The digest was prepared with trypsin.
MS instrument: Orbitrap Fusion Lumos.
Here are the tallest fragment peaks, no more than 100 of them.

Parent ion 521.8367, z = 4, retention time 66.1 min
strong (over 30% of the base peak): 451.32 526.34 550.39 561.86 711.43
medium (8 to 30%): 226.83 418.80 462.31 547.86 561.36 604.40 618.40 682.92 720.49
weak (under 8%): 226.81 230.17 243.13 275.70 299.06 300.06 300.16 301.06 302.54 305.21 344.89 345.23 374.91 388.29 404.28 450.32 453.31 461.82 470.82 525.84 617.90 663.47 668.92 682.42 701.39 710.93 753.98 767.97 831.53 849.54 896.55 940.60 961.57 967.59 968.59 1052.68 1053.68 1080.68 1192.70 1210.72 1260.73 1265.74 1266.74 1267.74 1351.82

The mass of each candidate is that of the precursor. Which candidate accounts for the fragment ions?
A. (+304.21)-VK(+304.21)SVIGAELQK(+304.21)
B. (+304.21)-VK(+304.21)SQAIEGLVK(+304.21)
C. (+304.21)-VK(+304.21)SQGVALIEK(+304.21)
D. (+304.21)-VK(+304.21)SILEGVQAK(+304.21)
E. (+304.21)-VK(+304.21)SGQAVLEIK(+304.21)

The answer is (+304.21)-VK(+304.21)SQAIEGLVK(+304.21), option B. Ion types: b and y; matched: 4 for A, 15 for B, 5 for C, 4 for D and 5 for E.

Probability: 99%
Fragment matches: 243.13 int(IE); 275.70 y2++; 300.16 int(IEG); 305.21 whole tag; 404.28 b1; 418.80 b2++; 451.32 y1; 453.31 b3-H2O++; 462.31 b3++; 526.34 b4++; 550.39 y2; 561.86 b5++; 618.40 b6++; 663.47 y3; 682.92 b7++; 711.43 b8++; 720.49 y4; 767.97 b9++; 831.53 y5-H2O; 849.54 y5